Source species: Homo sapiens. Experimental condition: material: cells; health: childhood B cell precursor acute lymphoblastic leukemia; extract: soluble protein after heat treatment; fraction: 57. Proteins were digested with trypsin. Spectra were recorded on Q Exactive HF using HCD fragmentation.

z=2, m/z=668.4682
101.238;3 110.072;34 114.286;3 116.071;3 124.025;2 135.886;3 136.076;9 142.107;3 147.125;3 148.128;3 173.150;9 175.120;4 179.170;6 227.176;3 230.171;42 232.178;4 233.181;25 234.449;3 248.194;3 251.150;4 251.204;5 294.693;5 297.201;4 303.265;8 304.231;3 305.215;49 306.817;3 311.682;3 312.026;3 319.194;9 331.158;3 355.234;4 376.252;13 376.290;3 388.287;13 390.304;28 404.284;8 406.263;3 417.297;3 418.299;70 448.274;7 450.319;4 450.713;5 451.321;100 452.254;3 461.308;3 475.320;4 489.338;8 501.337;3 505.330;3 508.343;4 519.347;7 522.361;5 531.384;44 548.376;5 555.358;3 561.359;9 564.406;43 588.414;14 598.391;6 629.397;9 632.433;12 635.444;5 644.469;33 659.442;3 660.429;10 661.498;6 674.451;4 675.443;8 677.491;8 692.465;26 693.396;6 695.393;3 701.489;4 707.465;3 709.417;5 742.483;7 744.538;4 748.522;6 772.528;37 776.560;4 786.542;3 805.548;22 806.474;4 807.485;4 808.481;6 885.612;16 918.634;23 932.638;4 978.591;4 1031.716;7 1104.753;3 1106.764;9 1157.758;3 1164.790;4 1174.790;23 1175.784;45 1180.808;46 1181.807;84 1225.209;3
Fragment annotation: 305.215 (whole tag) | 376.290 (a1) | 404.284 (b1) | 451.321 (y1) | 475.320 (b2) | 564.406 (y2) | 659.442 (b4) | 677.491 (y3) | 744.538 (a5) | 748.522 (y4) | 772.528 (b5) | 885.612 (b6)
Peptide candidates: {"[TMTpro]-VALALLK[TMTpro]": 0.65, "[TMTpro]-VALAILK[TMTpro]": 0.30}
Precursor neutral mass: 1334.922 Da